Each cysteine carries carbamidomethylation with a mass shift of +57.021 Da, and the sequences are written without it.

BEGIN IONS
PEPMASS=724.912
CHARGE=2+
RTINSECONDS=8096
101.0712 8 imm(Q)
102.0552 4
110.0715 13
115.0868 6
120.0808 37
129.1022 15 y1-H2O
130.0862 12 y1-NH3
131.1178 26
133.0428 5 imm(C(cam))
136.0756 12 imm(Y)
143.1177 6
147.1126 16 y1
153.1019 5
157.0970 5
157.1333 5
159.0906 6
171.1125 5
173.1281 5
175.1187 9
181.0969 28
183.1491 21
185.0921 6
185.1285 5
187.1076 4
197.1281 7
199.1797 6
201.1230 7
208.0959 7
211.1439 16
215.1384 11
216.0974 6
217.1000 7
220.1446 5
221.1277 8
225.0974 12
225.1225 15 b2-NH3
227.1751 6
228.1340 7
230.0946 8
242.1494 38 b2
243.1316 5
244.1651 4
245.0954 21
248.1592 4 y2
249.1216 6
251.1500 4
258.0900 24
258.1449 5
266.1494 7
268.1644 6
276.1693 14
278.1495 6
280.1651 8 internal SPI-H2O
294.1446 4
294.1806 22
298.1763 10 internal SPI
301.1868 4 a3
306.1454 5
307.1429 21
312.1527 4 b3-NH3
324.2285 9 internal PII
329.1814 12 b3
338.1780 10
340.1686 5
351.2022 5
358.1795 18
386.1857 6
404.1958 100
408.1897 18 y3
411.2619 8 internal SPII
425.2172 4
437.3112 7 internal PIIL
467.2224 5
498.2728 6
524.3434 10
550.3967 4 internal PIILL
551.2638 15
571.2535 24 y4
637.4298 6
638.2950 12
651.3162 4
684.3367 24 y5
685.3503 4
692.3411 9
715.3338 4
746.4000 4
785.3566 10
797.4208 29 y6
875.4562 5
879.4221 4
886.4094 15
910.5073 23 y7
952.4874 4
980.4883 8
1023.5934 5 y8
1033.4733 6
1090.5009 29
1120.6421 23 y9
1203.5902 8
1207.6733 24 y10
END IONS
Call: LQSPIILLYCTK [0.99]
Mods: only the fixed ones; Molecular formula: C67H113N15O18S; Monoisotopic mass: 1447.8109 Da; Matched intensity: 32%; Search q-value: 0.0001; From protein: Glutamate receptor ionotropic, NMDA 2B (Grin2b, Q01097); Residues: 223-234; Order not shown by the fragments: L1-Q2
Likely also present: M[+15.9949]PLGFTFSFPCK [z=2] - b2 245.0954, y2 307.1429, b3 358.1795, y3 404.1958, y4 551.2638, y5 638.2950, y7 886.4094, y8 1033.4733, y9 1090.5009, y10 1203.5902

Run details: Sample species: Mus musculus. The enzyme used for digestion was trypsin. Instrument used: Q Exactive Plus. Fragmentation used: HCD.